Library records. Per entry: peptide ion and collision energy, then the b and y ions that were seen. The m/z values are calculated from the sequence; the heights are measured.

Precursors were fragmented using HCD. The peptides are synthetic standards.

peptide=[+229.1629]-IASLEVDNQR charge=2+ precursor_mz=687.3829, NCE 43
175.119=0.49 y1,
303.178=0.12 y2,
343.254=0.42 b1,
414.291=0.28 b2,
417.220=1.00 y3,
501.323=0.37 b3,
532.247=0.06 y4,
614.407=0.26 b4,
631.316=0.15 y5,
743.450=0.47 b5,
760.358=0.04 y6,
842.518=0.05 b6,
873.442=0.05 y7,
957.545=0.13 b7,
960.474=0.07 y8,
1031.512=0.18 y9,
1071.588=0.02 b8

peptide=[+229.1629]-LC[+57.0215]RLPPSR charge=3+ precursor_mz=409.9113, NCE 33
175.119=0.61 y1,
228.632=0.19 y4 2+,
262.151=0.03 y2,
330.197=0.89 b3 2+,
343.254=0.21 b1,
359.204=0.34 y3,
363.224=0.04 y6 2+,
386.739=0.44 b4 2+,
435.265=0.15 b5 2+,
443.240=0.08 y7 2+,
456.257=1.00 y4,
483.791=0.05 b6 2+,
503.285=0.17 b2,
527.307=0.29 b7 2+,
569.341=0.24 y5,
659.386=0.02 b3

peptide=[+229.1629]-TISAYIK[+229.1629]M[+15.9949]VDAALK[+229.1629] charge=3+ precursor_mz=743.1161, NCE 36
331.218=0.37 b1,
376.276=0.58 y1,
444.302=0.26 b2,
489.360=0.26 y2,
531.334=0.21 b3,
560.397=0.21 y3,
602.371=0.21 b4,
618.392=0.53 b7 2+,
631.434=1.00 y4,
675.415=0.11 y8 2+,
691.910=0.11 b8 2+,
741.444=0.05 b9 2+,
746.461=0.37 y5,
765.434=0.26 b5,
798.957=0.37 b10 2+,
834.476=0.11 b11 2+,
845.529=0.21 y6,
869.994=0.11 b12 2+,
878.518=0.21 b6,
892.523=0.11 y12 2+,
926.536=0.11 b13 2+,
949.065=0.11 y13 2+,
992.565=0.05 y7

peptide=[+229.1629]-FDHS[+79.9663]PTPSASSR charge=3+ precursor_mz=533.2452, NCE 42
175.119=0.29 y1,
262.151=0.03 y2,
302.656=0.14 y6 2+,
315.166=0.16 b3 2+,
349.183=0.08 y3,
377.239=0.06 b1,
398.665=0.07 b4 2+,
420.220=0.12 y4,
492.266=0.81 b2,
507.252=0.30 y5,
604.305=1.00 y6,
629.324=0.11 b3,
705.353=0.08 y7,
802.405=0.12 y8

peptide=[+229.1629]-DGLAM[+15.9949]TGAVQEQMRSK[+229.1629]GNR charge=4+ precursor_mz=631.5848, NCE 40
175.119=0.41 y1,
289.162=0.02 y2,
345.197=0.24 b1,
346.183=0.04 y3,
352.224=0.02 y4 2+,
359.876=0.01 y7 3+,
395.740=0.07 y5 2+,
402.219=0.49 b2,
402.563=0.05 y8 3+,
473.791=0.01 y6 2+,
515.303=0.91 b3,
521.286=0.05 y11 3+,
539.311=0.02 y7 2+,
544.965=0.04 y12 3+,
563.972=0.19 y13 3+,
586.340=1.00 b4,
597.655=0.05 y14 3+,
603.340=0.09 y8 2+,
667.862=0.07 y9 2+,
731.891=0.14 y10 2+,
733.375=0.07 b5,
781.425=0.12 y11 2+,
790.473=0.04 y5,
816.944=0.07 y12 2+,
834.423=0.01 b6,
845.454=0.16 y13 2+,
895.978=0.10 y14 2+,
962.481=0.02 b8

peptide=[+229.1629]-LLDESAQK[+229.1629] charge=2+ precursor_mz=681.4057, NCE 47
343.254=1.00 b1,
376.276=0.89 y1,
456.338=0.28 b2,
504.334=0.23 y2,
571.365=0.83 b3,
575.371=0.15 y3,
662.403=0.13 y4,
700.408=0.25 b4,
787.440=0.21 b5,
791.446=0.07 y5,
858.477=0.10 b6,
906.473=0.09 y6,
1019.557=0.06 y7

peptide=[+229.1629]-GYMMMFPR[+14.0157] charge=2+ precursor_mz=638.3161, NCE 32
189.135=1.00 y1,
286.187=0.30 y2,
287.192=0.39 b1,
433.256=0.08 y3,
450.255=0.32 b2,
564.296=0.17 y4,
581.295=0.44 b3,
695.337=0.08 y5,
712.336=0.55 b4,
826.377=0.09 y6,
843.376=0.55 b5,
990.445=0.50 b6

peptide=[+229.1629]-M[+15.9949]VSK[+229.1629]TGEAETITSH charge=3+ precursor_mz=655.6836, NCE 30
156.077=1.00 y1,
243.109=0.53 y2,
344.156=0.33 y3,
377.206=0.03 b1,
457.241=0.05 y4,
460.786=0.04 b4 2+,
476.274=0.02 b2,
511.309=0.04 b5 2+,
558.288=0.06 y5,
563.306=0.02 b3,
604.341=0.12 b7 2+,
639.860=0.10 b8 2+,
704.381=0.33 b9 2+,
745.388=0.03 y12 2+,
754.905=0.51 b10 2+,
794.923=0.03 y13 2+,
811.447=0.35 b11 2+,
861.971=0.40 b12 2+,
905.487=0.31 b13 2+

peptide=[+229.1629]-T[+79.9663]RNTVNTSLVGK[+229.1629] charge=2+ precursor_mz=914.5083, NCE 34
376.276=0.45 y1,
411.184=0.06 b1,
433.297=1.00 y2,
532.366=0.34 y3,
645.450=0.16 y4,
709.420=0.49 y11 2+,
732.482=0.18 y5,
833.529=0.21 y6,
947.572=0.22 y7,
1046.641=0.10 y8,
1147.688=0.08 y9,
1261.731=0.14 y10